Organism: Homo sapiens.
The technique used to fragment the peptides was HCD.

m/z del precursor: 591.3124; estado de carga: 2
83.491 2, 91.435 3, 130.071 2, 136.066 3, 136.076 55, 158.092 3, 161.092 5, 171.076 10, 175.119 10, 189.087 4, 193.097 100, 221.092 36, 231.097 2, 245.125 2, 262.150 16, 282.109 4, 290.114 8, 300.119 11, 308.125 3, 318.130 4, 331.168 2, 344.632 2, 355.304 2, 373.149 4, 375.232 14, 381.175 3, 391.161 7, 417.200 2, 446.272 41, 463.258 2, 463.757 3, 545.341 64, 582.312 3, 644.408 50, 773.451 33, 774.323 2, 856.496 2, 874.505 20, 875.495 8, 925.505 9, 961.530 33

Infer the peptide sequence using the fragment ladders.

Since the precursor at m/z 591.3124 has charge 2+, its neutral mass is 1180.610 Da.

Stepping through the y ions from the C-terminus, beginning from water plus a proton (19.018):
y1 175.119: +156.101 = R
y2 262.150: +87.031 = S
y3 375.232: +113.082 = L/I
y4 446.272: +71.040 = A
y5 545.341: +99.069 = V
y6 644.408: +99.067 = V
y7 773.451: +129.043 = E
y8 874.505: +101.054 = T
y9 961.530: +87.025 = S
MH+ minus the last y ion: 220.09 = a gap consistent with G + Y

Starting from a proton (1.007), the b series reads from the N-terminus:
b2 221.092: +220.085 = a gap consistent with G + Y
b3 308.125: +87.033 = S

Putting the steps together: (220.085 Da)STEVVALSR. This is not a full sequence. L stands for leucine or isoleucine, which have the same mass.

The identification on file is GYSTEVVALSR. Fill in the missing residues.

GY weighs 220.085, for the gap of 220.085.
Whole peptide: calculated 1180.609 Da, measured 1180.610.

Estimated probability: 99%
Matched peaks:
  136.08 imm. Y
  158.09 y1-NH3
  161.09 internal ST-CO
  171.08 internal ST-H2O
  175.12 y1
  189.09 internal ST
  193.10 a2
  221.09 b2
  231.10 internal TE
  245.13 y2-NH3
  262.15 y2
  290.11 b3-H2O
  300.12 internal STE-H2O
  308.13 b3
  318.13 internal STE
  375.23 y3
  391.16 b4-H2O
  417.20 internal STEV
  446.27 y4
  545.34 y5
  582.31 precursor-H2O^2
  644.41 y6
  773.45 y7
  856.50 y8-H2O
  874.51 y8
  961.53 y9